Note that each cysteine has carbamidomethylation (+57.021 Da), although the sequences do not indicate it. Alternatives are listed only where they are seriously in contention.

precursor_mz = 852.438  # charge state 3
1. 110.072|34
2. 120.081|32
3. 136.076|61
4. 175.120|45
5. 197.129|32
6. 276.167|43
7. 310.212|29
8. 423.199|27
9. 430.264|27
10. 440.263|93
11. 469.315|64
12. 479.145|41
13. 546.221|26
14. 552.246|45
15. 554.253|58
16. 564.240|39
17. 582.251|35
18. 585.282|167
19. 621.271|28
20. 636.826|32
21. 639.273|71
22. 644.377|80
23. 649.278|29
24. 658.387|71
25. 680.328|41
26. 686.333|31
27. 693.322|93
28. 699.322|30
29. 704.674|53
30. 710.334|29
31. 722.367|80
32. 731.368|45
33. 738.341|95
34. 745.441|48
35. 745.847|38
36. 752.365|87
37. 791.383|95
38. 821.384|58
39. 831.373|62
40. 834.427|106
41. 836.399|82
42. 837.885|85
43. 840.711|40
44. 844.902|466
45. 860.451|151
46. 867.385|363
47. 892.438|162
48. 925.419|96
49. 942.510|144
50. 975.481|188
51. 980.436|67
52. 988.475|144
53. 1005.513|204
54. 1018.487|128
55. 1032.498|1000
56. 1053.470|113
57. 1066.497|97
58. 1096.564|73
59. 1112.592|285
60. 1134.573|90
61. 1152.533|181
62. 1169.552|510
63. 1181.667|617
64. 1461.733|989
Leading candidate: EGYPVLIGGAHPLVVQTMTNSDTR [highly likely]
Modifications: none; Calculated monoisotopic mass: 2554.2850 Da; Share of listed intensity explained: 27%; Bond coverage: 9 of 23; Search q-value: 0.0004; Protein match: 4-hydroxy-3-methylbut-2-en-1-yl diphosphate synthase (BN1205_072420, B9QAS6); Protein positions: 386-409; Protein's organism: Toxoplasma gondii
Fragment annotation:
mz,ion
110.072,imm(H)
136.076,imm(Y)
175.120,y1+
276.167,y2+
310.212,internal PVL
693.322,y6+
722.367,y13-H2O++
731.368,y13++
791.383,y14-NH3++
892.438,y17++
925.419,y8+
1005.513,y19++
1053.470,y9+
1152.533,y10+
1461.733,y13+

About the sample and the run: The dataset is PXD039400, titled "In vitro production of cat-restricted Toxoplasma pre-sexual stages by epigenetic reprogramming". The study covers Homo sapiens and Toxoplasma gondii RH. The sample was digested using trypsin. Mass spectrometer used: Q Exactive HF.